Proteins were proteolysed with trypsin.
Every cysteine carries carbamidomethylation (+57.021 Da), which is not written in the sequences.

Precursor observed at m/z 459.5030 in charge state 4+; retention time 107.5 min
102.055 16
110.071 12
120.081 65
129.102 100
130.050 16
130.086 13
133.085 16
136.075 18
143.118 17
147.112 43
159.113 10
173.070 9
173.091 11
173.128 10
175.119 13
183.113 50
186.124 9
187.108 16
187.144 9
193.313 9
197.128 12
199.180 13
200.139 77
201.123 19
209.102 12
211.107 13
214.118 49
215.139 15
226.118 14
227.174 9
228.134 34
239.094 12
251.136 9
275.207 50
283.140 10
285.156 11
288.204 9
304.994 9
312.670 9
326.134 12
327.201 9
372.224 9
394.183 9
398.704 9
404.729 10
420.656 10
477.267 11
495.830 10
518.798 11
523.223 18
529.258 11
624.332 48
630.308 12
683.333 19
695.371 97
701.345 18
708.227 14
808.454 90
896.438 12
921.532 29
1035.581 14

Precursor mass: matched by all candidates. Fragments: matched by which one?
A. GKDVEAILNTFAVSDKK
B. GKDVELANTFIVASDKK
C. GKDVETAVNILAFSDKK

The peptide is GKDVETAVNILAFSDKK (C).

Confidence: 99%
Assigned peaks: {"y1": 147.112, "y2": 275.207, "y4": 477.267, "y5": 624.332, "y5++": 312.670, "y6": 695.371, "y7": 808.454, "y7++": 404.729, "y8": 921.532, "y9": 1035.581, "b2": 186.124, "b5": 529.258, "b6": 630.308, "b7": 701.345, "y1-H2O": 129.102, "y1-NH3": 130.086, "y3-H2O": 372.224, "y3-NH3++": 187.108, "b3-H2O": 283.140, "b7-H2O": 683.333, "b9-H2O": 896.438, "int(TA)": 173.091, "int(IL-CO)": 199.180, "int(NI-CO)": 200.139, "int(VN)": 214.118, "int(IL)": 227.174, "int(NI)": 228.134, "int(AVN)": 285.156, "int(VNI)": 327.201, "Imm-E": 102.055, "Imm-F": 120.081}